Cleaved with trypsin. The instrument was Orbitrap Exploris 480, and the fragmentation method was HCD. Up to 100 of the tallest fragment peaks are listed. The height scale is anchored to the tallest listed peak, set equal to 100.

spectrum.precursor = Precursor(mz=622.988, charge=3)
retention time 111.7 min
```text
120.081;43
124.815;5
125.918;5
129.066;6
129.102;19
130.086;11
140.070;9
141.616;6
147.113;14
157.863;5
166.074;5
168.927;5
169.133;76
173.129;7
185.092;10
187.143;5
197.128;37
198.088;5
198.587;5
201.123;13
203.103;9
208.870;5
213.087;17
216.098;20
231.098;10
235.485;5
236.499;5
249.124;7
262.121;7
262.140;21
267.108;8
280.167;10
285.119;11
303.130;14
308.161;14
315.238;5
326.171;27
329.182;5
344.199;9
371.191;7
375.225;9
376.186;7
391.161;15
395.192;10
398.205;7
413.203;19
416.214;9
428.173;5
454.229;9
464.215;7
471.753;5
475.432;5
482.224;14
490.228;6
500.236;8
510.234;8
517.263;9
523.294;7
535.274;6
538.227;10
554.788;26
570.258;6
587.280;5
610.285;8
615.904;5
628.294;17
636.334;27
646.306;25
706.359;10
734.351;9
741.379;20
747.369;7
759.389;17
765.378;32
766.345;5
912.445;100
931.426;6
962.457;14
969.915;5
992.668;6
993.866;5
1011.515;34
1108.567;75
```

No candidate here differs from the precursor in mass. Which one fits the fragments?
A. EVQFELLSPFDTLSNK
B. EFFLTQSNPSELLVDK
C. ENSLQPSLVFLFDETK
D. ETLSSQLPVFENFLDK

Which one? D, ETLSSQLPVFENFLDK. How many b and y ions match? 1 for A, 2 for B, 1 for C and 12 for D.

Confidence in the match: almost certain
Ions assigned:
Imm-F: 120.08
y1-H2O: 129.10
y1-NH3: 130.09
y1: 147.11
int(PV-CO): 169.13
int(LS-CO): 173.13
int(PV): 197.13
int(SQ-H2O): 198.09
int(LS): 201.12
a2: 203.10
b2-H2O: 213.09
int(SQ): 216.10
b2: 231.10
int(NF): 262.12
y2: 262.14
int(SSQ-H2O): 285.12
int(SSQ): 303.13
b3-H2O: 326.17
int(SQL): 329.18
int(PVF): 344.20
y3: 375.23
int(VFE): 376.19
int(FEN): 391.16
b4-H2O: 413.20
int(LSSQ): 416.21
int(VFEN): 490.23
b5-H2O: 500.24
int(FENF): 538.23
y9++: 554.79
int(PVFEN): 587.28
b6-H2O: 628.29
y5: 636.33
b6: 646.31
int(PVFENF): 734.35
b7-H2O: 741.38
y6-H2O: 747.37
b7: 759.39
y6: 765.38
y7: 912.45
y8: 1011.52
y9: 1108.57